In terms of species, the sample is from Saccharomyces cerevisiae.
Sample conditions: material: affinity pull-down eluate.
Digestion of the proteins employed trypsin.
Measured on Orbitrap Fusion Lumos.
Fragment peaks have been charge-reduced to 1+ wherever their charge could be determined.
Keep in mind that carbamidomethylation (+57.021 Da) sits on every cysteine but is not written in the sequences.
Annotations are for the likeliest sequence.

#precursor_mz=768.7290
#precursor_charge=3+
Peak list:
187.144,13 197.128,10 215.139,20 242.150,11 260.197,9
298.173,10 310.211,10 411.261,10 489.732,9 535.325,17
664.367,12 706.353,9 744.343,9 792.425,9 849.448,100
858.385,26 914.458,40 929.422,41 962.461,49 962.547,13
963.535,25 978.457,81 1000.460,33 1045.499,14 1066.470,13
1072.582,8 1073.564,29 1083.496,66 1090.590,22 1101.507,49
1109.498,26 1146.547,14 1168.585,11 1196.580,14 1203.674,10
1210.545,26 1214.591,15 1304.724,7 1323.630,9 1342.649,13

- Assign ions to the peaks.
  y2+	260.197
y4+	535.325
y5+	664.367
y6+	792.425
y7+	849.448
y9+	1090.590
y10+	1203.674
y11+	1304.724
b6+	744.343
b7+	858.385
b8+	929.422
b9+	1000.460
b10+	1101.507
b11+	1214.591
b12+	1342.649
y9-H2O+	1072.582
y9-NH3+	1073.564
b10-H2O+	1083.496
b11-H2O+	1196.580
internal TL-CO	187.144
internal TL-H2O	197.128
internal TL	215.139
internal LQ	242.150

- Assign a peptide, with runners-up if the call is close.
  * KVEEEENAATLQLGQEFQLK - confident, 99%

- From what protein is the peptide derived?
  DNA-directed RNA polymerase II subunit RPB4 (RPB4, P20433), residues 17 to 36.

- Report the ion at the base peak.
  Identity of m/z 849.448: y7+ - the last 7 residues (GQEFQLK), charge 1+.